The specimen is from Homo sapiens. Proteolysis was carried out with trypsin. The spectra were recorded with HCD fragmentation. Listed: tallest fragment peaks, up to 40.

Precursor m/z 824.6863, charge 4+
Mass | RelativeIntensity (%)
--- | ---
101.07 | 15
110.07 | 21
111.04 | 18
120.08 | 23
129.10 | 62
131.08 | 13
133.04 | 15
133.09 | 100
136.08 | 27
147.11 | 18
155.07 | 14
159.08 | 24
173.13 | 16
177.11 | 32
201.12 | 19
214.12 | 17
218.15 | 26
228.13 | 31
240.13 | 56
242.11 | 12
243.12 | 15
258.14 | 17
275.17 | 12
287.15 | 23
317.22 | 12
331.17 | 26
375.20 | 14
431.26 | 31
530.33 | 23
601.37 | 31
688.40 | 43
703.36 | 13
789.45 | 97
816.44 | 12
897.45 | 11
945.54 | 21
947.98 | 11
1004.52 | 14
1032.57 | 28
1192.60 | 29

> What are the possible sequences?
1. GTVQTGVDTTKTVLTGTKDTVC(+57.02)SGVTSAVNVAK	99%

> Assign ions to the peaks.
101.07,imm. Q
129.10,y1-H2O
131.08,a2
133.04,imm. C(cam)
147.11,y1
159.08,b2
201.12,y2-NH3
214.12,internal VN
218.15,y2
228.13,internal VQ
240.13,b3-H2O
258.14,b3
317.22,y3
431.26,y4
530.33,y5
601.37,y6
688.40,y7
789.45,y8
897.45,y18²⁺
945.54,y10
947.98,y19²⁺
1004.52,y20²⁺
1032.57,y11
1192.60,y12

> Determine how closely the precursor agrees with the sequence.
Since the calculated m/z is 824.6817, the error works out to +5.6 ppm.